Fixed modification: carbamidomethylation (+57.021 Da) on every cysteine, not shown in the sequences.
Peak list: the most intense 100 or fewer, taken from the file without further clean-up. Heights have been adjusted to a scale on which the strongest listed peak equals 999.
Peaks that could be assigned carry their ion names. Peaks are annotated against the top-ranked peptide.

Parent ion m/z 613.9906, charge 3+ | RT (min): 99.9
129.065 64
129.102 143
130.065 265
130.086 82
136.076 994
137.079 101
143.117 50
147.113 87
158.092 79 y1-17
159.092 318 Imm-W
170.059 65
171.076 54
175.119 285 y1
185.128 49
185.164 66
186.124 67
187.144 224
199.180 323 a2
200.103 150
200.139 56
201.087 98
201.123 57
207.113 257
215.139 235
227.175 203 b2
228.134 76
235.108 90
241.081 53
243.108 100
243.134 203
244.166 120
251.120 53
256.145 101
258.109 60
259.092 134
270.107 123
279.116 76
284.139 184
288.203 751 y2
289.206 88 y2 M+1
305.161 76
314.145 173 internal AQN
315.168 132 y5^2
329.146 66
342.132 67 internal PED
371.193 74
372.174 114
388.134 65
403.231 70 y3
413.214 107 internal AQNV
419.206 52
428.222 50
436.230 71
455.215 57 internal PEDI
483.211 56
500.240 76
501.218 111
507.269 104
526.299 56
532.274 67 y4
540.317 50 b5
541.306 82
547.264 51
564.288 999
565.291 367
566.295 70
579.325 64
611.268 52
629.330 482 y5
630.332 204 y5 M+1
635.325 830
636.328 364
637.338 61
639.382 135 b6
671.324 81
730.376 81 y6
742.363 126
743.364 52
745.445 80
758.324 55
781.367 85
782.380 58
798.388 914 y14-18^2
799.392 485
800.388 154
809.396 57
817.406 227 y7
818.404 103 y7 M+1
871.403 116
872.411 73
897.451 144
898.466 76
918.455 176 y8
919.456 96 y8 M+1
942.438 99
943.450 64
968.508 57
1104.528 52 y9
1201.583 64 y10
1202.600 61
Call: LLAQNVPWTSTPEDIR 0.99
Mods: none
Formula: C82H130N22O26
Cleavages seen: 12 of 15
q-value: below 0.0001
Residues the ladder does not order: A3-N5
Likely interfering peptide: IEEELGAEAVYAGANFR [z=3] - 243.13 b2; 436.23 y3; 501.22 b4; 507.27 y4; 564.29 y5; 635.33 y6; 671.32 b6; 742.36 b7; 871.40 b8; 942.44 b9

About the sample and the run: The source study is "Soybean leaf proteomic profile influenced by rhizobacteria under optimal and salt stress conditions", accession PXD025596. Sample organism: Glycine max. Experimental condition: material: leaf; setting: growth chamber, vermiculite; time: 28 days after planting. Digestion enzyme: trypsin. Note that the instrument was Q Exactive HF.